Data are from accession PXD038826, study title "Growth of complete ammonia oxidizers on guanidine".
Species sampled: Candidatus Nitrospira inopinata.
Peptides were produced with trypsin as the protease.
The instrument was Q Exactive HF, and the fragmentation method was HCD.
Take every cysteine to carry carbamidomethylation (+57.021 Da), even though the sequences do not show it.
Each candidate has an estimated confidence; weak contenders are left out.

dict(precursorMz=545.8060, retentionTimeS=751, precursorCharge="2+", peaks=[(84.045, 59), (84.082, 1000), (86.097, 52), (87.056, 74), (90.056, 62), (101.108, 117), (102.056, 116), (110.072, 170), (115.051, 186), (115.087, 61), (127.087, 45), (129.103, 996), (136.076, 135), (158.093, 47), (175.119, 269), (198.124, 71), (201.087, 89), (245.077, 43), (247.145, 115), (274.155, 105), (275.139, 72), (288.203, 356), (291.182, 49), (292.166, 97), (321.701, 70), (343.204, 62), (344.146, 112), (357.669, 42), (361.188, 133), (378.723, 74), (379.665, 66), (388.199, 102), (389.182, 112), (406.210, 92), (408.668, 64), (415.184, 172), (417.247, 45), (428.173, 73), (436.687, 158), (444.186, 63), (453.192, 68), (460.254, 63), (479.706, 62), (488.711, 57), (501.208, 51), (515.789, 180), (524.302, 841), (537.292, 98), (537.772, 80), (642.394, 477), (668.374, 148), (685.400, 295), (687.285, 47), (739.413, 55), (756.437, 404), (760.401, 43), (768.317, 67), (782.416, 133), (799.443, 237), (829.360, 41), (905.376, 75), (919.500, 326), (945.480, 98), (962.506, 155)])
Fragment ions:
m/z 84.08: imm. K-17
m/z 288.20: y2
m/z 685.40: y5
m/z 175.12: y1
m/z 799.44: y6
m/z 962.51: y7
m/z 668.37: y5-17
m/z 136.08: imm. Y
m/z 782.42: y6-17
m/z 101.11: a1
m/z 102.06: imm. E
m/z 389.18: b3-17
m/z 274.16: b2-18
m/z 388.20: b3-18
m/z 945.48: y7-17
m/z 537.29: precursor-17^2
m/z 292.17: b2
m/z 406.21: b3
m/z 87.06: imm. N
m/z 275.14: b2-17
m/z 343.20: y5^2
m/z 84.05: imm. E-18
m/z 86.10: imm. L/I
m/z 158.09: y1-17
m/z 417.25: y3
Possible peptides: {"KYNPK[Carbamyl]EIR": "85%"}
Precursor mass error: +4.0 ppm; Explained intensity: 41%; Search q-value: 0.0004; Order not shown by the fragments: P4-K5